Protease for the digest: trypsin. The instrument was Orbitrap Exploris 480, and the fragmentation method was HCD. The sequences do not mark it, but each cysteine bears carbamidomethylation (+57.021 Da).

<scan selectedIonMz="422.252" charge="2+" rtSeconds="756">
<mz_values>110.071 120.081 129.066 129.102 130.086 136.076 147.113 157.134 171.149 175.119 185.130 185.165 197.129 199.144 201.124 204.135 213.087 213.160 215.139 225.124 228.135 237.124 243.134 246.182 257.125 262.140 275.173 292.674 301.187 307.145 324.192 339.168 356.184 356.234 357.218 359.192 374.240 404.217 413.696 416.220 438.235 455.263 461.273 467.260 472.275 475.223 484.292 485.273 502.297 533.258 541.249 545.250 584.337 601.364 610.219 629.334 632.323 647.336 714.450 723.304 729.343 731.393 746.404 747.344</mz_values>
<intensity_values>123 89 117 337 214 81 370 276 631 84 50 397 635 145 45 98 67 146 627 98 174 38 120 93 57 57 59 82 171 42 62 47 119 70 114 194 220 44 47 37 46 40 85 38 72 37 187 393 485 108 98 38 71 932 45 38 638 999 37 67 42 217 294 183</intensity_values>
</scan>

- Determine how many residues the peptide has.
  7 residues long.

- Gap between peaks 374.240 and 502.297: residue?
  A residue mass of 128.059, that of glutamine (Q), matches the observed gap of 128.057.

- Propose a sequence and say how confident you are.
  EIVQQVK
Probability correct: 99%

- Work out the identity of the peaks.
  129.102 is y1-H2O; 130.086 is y1-NH3; 147.113 is y1; 215.139 is a2; 225.124 is b2-H2O; 243.134 is b2; 246.182 is y2; 292.674 is y5-NH3++; 301.187 is y5++; 324.192 is b3-H2O; 357.218 is y3-NH3; 374.240 is y3; 455.263 is internal VQQV; 485.273 is y4-NH3; 502.297 is y4; 584.337 is y5-NH3; 601.364 is y5; 714.450 is y6